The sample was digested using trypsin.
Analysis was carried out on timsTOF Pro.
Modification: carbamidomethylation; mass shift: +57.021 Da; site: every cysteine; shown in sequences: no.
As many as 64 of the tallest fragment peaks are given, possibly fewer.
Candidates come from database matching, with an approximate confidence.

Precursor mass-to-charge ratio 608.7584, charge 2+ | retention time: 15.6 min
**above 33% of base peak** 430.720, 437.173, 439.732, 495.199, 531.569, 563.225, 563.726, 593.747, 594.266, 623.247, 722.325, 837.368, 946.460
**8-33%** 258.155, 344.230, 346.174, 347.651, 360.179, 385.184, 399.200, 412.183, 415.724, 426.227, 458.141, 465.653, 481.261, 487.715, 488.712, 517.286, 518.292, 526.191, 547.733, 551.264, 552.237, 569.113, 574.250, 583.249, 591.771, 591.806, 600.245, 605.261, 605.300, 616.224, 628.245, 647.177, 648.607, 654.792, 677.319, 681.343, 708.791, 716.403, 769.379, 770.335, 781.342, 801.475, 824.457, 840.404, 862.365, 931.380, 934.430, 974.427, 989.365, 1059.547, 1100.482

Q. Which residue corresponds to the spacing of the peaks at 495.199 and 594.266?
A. The observed gap, 99.067, agrees with the residue mass of valine (V), 99.068.

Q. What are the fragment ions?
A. b4 = 437.173 | y8++ = 487.715 | y4 = 495.199 | y9++ = 552.237 | y5 = 594.266 | prec-NH3++ = 600.245 | b5 = 623.247 | b6 = 722.325 | y7 = 837.368 | y8 = 974.427

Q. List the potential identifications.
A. (+26.02)-SEHGWVMCGK
Chance of being right: 85%
Other contenders: other (prob. 15%)